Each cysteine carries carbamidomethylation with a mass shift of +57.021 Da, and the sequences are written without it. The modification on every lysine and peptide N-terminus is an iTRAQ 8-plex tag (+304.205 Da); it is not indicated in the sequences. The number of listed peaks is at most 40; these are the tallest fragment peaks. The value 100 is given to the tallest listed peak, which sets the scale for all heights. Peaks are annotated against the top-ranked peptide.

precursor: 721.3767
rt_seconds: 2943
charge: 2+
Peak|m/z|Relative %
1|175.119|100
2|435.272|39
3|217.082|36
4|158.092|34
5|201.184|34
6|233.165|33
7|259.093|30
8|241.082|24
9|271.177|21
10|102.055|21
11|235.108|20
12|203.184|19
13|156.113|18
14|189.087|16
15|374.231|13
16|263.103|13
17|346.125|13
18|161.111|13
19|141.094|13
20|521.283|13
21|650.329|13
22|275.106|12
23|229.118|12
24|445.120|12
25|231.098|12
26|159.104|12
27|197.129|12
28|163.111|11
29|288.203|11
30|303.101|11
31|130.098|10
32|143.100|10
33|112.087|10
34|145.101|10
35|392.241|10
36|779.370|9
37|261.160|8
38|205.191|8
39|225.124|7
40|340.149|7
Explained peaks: y1 +R = 175.119, y2 +L = 288.203, y3 +F = 435.272, b1 +S = 392.241, b2 +E = 521.283, b3 +E = 650.329, b4 +E = 779.370, y1-NH3 = 158.092, y2-NH3 = 271.177, immonium E = 102.055, immonium R-NH3 = 112.087
Possible peptides:
1. SEEEIDFLR [firm, 99%]
Monoisotopic mass: 1440.7403 Da
Bond coverage: 7 of 8
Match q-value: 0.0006
Order not fixed by the main ion series: I5-D6

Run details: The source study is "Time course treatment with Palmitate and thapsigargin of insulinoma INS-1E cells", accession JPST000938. organism=Rattus rattus. Conditions of this sample: material: INS-1E insulinoma cells; strain: INS-1E. Protease: trypsin. Run on LTQ Orbitrap Velos, fragmented with HCD.